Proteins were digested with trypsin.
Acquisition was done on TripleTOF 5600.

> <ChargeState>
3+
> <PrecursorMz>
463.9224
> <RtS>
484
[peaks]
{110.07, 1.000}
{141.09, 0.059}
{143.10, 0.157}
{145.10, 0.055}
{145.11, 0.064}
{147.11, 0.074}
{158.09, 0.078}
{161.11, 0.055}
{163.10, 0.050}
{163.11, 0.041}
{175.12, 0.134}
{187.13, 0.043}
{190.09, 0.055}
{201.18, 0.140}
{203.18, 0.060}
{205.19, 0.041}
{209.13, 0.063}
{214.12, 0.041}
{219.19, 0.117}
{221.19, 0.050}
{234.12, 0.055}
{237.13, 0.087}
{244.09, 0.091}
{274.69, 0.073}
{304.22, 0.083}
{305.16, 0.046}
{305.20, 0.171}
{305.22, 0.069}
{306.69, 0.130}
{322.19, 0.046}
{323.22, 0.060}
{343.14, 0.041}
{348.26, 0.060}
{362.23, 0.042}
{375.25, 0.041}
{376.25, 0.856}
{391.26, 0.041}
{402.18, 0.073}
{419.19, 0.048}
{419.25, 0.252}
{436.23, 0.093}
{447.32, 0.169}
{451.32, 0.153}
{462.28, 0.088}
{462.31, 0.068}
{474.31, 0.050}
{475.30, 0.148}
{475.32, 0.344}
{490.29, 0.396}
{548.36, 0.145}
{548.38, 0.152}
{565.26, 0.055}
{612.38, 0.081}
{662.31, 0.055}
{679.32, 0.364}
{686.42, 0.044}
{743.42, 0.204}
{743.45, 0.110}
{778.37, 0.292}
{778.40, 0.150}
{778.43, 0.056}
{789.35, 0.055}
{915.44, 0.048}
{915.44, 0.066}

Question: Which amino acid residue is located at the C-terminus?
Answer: Arginine, R.

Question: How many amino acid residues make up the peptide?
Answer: 9 residues.

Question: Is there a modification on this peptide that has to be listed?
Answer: Yes, an iTRAQ 8-plex tag on the N-terminus.

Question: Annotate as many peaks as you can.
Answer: 175.12: y1, 322.19: y2, 436.23: y3, 565.26: y4, 679.32: y5, 778.40: y6, 915.44: y7, 376.25: b1, 475.32: b2, 612.38: b3, 306.69: b3 2+, 158.09: y1-NH3, 305.16: y2-NH3, 419.19: y3-NH3, 662.31: y5-NH3, 348.26: a1, 447.32: a2, 214.12: internal-VN, 244.09: internal-NE, 110.07: H immonium

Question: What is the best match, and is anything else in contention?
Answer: (+304.21)-AVHVNENFR
Probability: 99%
Runners-up: n/a

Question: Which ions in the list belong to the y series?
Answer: y1, y2, y3, y4, y5, y6 and y7.